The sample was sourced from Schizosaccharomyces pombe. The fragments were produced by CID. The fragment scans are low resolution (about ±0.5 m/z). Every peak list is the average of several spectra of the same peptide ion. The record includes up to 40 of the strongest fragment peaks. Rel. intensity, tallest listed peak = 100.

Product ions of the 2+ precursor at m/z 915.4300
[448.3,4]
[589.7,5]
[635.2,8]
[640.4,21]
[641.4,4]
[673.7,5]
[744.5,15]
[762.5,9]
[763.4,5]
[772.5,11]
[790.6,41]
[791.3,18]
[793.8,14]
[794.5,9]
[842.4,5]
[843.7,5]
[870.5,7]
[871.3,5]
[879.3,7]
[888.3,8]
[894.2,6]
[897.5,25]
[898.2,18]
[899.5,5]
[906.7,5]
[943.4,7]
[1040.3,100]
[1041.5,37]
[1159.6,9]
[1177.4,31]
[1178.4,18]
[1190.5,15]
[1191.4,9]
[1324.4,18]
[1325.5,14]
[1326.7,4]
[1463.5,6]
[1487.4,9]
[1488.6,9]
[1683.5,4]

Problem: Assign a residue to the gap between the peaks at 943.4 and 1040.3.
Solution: The separation is 96.9, consistent with proline (P) at residue mass 97.1.

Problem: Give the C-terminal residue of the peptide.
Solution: K, lysine.

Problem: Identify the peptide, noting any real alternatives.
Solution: GSVVYFHPTSDLC[Carbamidomethyl]GYK
Match confidence: 0.99
Next best: n/a

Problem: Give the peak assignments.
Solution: 640.4 [y5], 842.4 [y7], 943.4 [y8], 1040.3 [y9], 1177.4 [y10], 589.7 [y10^2], 1324.4 [y11], 1487.4 [y12], 744.5 [y12^2], 793.8 [y13^2], 843.7 [y14^2], 790.6 [b7], 1190.5 [b11], 1463.5 [b13], 1683.5 [b15], 635.2 [b6-H2O], 772.5 [b7-H2O], 762.5 [a7], 641.4 [y5 iso1], 1041.5 [y9 iso1], 1178.4 [y10 iso1], 1191.4 [b11 iso1], 1325.5 [y11 iso1], 1488.6 [y12 iso1]